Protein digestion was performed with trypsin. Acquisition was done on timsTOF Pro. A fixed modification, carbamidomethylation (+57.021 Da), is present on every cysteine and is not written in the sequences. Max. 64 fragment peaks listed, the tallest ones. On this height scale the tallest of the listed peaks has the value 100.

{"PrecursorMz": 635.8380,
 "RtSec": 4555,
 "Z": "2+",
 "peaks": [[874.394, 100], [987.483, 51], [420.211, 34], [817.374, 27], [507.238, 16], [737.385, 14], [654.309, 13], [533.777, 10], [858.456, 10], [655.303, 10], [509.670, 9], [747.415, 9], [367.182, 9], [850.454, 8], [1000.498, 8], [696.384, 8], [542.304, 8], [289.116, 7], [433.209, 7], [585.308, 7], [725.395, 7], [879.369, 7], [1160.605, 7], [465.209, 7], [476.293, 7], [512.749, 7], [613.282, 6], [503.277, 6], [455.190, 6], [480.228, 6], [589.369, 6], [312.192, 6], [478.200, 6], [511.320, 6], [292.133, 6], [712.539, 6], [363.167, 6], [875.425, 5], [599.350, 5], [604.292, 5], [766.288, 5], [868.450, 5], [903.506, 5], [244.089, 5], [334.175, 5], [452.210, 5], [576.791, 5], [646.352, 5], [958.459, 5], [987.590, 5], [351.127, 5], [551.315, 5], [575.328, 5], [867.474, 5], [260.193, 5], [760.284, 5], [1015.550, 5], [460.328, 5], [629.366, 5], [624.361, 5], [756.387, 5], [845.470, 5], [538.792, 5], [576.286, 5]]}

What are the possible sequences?
1. LGILGYFSTGDK | 99%

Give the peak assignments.
420.21	y4
507.24	y5
654.31	y6
817.37	y7
874.39	y8
987.48	y9
599.35	b6-H2O
334.18	LGY internal
455.19	GYFS internal

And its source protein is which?
Carboxylic ester hydrolase (ces3, A0A6P6RBN3, Carassius auratus), residues 173 to 184; the same sequence is also encoded elsewhere (other genes: 3).

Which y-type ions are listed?
y4, y5, y6, y7, y8 and y9.

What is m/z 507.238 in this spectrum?
m/z 507.238: y5, the last 5 residues (STGDK), charge 1+.

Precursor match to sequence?
Calculated m/z: 635.8375; error: +0.7 ppm.